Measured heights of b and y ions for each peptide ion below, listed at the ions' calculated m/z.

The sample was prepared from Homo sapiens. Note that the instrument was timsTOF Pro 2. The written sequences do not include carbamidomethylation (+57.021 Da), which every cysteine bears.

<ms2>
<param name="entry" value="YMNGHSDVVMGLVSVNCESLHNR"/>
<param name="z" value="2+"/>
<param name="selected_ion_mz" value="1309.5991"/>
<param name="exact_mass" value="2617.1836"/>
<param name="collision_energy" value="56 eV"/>
<mass_to_charge>626.337 755.379 915.410 1003.430 1029.453</mass_to_charge>
<abundance>28 52 100 23 44</abundance>
<assignment>"y5" "y6" "y7" "b9" "y8"</assignment>
</ms2>

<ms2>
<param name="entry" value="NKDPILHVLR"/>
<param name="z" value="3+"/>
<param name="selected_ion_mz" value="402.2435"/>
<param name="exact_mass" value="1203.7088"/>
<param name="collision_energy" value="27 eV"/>
<mass_to_charge>243.145 288.203 319.211 358.172 387.271 424.279 455.225 524.330 568.309 637.414 750.498 847.551</mass_to_charge>
<abundance>100 58 66 46 65 74 34 26 29 78 22 38</abundance>
<assignment>"b2" "y2" "y5++" "b3" "y3" "y7++" "b4" "y4" "b5" "y5" "y6" "y7"</assignment>
</ms2>

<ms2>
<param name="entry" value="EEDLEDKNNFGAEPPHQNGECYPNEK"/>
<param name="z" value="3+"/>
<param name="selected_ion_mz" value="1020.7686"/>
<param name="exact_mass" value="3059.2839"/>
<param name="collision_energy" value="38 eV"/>
<mass_to_charge>487.203 487.251 731.273 785.341 987.426 1044.447 1287.551 1491.623</mass_to_charge>
<abundance>72 68 57 100 8 99 44 71</abundance>
<assignment>"b4" "y4" "b6" "y13++" "y17++" "y18++" "y22++" "b13"</assignment>
</ms2>

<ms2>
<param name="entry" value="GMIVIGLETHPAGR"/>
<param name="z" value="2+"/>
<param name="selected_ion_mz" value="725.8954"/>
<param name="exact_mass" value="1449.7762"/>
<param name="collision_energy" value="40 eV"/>
<mass_to_charge>302.153 400.230 401.222 514.306 537.289 638.337 767.379 813.454 880.464 937.485 1050.569 1051.560 1149.637</mass_to_charge>
<abundance>100 59 48 34 46 32 61 13 38 42 48 24 25</abundance>
<assignment>"b3" "y4" "b4" "b5" "y5" "y6" "y7" "b8" "y8" "y9" "y10" "b10" "y11"</assignment>
</ms2>